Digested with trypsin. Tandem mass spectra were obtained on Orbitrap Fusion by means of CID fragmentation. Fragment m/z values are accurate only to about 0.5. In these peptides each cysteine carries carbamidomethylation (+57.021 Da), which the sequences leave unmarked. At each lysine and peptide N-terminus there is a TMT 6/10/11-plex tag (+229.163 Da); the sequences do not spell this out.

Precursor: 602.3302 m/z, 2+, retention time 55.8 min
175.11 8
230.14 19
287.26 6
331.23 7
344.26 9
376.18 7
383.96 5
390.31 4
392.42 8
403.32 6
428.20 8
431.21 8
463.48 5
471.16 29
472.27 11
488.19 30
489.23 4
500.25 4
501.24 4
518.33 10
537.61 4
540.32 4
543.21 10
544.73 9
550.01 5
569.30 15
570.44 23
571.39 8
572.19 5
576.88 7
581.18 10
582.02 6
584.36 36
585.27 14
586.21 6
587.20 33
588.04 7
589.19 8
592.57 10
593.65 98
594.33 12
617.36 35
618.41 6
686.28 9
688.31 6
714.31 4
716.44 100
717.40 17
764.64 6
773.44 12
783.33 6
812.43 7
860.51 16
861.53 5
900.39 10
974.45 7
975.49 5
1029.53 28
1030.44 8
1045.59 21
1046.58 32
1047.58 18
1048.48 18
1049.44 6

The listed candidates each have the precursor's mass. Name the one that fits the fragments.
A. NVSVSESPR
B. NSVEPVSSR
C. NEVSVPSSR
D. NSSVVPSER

NSSVVPSER (D). Matching the b and y ions to the spectrum gives 7 for A, 6 for B, 6 for C and 13 for D.

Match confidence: 99%
Peak identities: y_1 (175.11) | b_1 (344.26) | a_2 (403.32) | b_2 (431.21) | y_4-NH3 (471.16) | y_4-NH3+i (472.27) | y_4 (488.19) | y_4+i (489.23) | b_3-H2O (500.25) | b_3-NH3 (501.24) | b_3 (518.33) | y_5-H2O (569.30) | y_5 (587.20) | y_5+i (588.04) | p-H2O(2+) (593.65) | b_4 (617.36) | b_4+i (618.41) | y_6 (686.28) | b_5 (716.44) | b_5+i (717.40) | y_7 (773.44) | y_8 (860.51) | y_8+i (861.53) | b_7 (900.39) | b_8 (1029.53) | b_8+i (1030.44)